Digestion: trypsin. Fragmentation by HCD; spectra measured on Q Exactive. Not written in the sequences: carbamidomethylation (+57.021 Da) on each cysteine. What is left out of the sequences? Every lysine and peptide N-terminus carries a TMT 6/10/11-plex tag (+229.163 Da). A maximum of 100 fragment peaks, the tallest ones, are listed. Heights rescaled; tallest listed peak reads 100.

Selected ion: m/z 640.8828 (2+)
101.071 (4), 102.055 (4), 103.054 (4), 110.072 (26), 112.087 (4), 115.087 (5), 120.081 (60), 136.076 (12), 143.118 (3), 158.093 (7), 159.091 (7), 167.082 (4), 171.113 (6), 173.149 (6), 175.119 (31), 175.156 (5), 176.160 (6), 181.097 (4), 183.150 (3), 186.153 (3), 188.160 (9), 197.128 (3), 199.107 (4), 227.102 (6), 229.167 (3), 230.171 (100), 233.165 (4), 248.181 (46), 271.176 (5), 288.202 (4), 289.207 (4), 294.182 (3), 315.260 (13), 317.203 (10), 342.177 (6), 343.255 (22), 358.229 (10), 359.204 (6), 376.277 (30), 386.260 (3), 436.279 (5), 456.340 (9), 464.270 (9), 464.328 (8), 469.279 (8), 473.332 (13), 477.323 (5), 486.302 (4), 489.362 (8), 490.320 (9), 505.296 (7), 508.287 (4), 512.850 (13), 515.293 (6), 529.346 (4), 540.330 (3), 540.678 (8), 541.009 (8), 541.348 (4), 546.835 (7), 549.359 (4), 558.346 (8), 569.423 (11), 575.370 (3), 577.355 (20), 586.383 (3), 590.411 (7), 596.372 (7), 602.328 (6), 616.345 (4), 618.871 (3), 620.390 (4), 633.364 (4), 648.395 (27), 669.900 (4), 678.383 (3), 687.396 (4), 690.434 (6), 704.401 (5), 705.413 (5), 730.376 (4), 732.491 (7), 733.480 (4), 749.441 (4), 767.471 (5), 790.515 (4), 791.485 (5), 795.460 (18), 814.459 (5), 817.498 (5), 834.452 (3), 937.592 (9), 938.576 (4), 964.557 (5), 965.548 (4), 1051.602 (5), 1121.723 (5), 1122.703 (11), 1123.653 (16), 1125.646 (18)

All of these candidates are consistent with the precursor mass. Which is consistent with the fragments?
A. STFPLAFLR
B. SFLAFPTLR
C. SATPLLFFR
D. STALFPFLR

It's B: SFLAFPTLR. The counts of b and y ions that match are 4 for A, 12 for B, 3 for C and 5 for D.

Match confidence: firm
Identified fragments: 175.119 is y1 | 288.202 is y2 | 486.302 is y4 | 633.364 is y5 | 704.401 is y6 | 817.498 is y7 | 964.557 is y8 | 317.203 is b1 | 464.270 is b2 | 577.355 is b3 | 648.395 is b4 | 795.460 is b5 | 158.093 is y1-NH3 | 271.176 is y2-NH3 | 469.279 is y4-NH3 | 616.345 is y5-NH3 | 289.207 is a1 | 436.279 is a2 | 549.359 is a3 | 112.087 is immonium R-NH3 | 120.081 is immonium F | 230.171 is whole tag